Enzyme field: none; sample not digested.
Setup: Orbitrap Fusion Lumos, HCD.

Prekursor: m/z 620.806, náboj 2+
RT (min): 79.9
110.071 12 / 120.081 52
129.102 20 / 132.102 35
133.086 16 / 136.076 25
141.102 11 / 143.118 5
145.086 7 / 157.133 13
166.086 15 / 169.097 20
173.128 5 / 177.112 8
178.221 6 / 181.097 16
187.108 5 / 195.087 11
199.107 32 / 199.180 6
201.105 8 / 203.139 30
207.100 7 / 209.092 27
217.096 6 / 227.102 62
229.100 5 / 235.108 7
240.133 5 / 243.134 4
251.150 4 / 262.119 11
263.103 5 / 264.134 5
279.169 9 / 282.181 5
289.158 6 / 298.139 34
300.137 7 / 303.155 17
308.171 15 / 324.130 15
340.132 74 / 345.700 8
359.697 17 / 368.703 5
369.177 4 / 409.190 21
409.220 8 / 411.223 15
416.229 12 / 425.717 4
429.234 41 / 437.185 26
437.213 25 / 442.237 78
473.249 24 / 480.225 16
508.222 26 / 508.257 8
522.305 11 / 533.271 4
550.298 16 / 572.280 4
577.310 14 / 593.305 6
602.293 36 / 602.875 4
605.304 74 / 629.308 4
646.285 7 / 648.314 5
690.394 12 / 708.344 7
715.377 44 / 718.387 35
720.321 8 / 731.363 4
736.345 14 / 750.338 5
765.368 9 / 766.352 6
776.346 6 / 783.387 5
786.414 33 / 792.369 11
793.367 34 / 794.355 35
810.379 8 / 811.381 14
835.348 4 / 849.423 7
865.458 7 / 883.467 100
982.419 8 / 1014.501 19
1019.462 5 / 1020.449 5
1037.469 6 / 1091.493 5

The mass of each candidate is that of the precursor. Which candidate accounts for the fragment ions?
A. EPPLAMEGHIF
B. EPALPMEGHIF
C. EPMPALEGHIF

EPMPALEGHIF, candidate C. Matches (b and y ions) = 7 for A, 9 for B and 11 for C.

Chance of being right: 99%
Peak annotations: {"y8": 883.47, "y8++": 442.24, "int. PALEGH": 605.30, "b3-H2O": 340.13, "b2": 227.10, "immonium F": 120.08, "y6": 715.38, "y5": 602.29, "y7": 786.41, "a2": 199.11, "b2-H2O": 209.09, "b5-H2O": 508.22, "b4-H2O": 437.19, "int. LEGH": 437.21, "y4": 473.25, "int. PA": 169.10, "y9": 1014.50, "int. PALE": 411.22, "int. GHI": 308.17, "int. EGH": 324.13, "y1": 166.09, "y3": 416.23, "immonium H": 110.07, "int. GH": 195.09, "int. PA-CO": 141.10, "y2": 279.17, "int. PM-CO": 201.11, "y8-H2O": 865.46, "int. MPA": 300.14, "int. PM": 229.10, "int. PAL": 282.18, "int. HI": 251.15, "int. LE": 243.13}